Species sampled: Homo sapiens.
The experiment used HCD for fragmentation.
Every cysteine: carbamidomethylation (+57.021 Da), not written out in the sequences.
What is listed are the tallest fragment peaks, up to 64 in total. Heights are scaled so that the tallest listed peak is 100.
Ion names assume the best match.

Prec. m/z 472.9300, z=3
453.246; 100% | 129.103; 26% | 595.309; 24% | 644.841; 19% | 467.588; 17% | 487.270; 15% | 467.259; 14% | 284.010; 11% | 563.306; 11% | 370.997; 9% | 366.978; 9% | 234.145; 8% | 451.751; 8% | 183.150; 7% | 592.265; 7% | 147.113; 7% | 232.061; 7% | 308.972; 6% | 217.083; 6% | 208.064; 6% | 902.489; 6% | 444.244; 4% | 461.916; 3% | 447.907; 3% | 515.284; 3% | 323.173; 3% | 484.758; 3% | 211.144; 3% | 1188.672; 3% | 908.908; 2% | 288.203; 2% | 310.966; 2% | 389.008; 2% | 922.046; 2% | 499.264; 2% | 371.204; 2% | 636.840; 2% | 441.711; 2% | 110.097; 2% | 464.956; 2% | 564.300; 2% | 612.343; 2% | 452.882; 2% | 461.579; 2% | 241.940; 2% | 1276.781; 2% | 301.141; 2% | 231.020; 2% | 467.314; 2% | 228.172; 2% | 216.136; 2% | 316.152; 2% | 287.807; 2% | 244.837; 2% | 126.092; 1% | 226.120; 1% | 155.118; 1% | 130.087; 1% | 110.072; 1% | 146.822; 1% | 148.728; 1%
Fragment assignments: y1 +K = 147.11; y2 +S = 234.15; y5 +SEI = 563.31; y8 +PNK = 902.49; y8++ = 451.75; y9++ +A = 487.27; y11++ +TD = 595.31; y12++ +V = 644.84; b2 +KV = 228.17; b4 +TD = 444.24; b5 +A = 515.28; b6 +P = 612.34; y1-H2O = 129.10; y1-NH3 = 130.09; y2-H2O = 216.14; b2-NH3 = 211.14; prec-NH3+++ = 467.26; int(VTD) = 316.15
Sequence: KVTDAPNKSEISK - 99%
Modifications: none
Calculated mass: 1415.7620 Da
Precursor mass error: +4.3 ppm
Intensity explained: 38%
Bonds covered: 8 of 12
Protein match: C-Jun-amino-terminal kinase-interacting protein 4 (SPAG9, O60271)
Protein's organism: Homo sapiens
Neutral mass: 1415.768 Da
Order not shown by the fragments: T3-D4, N7-K8, S9-I11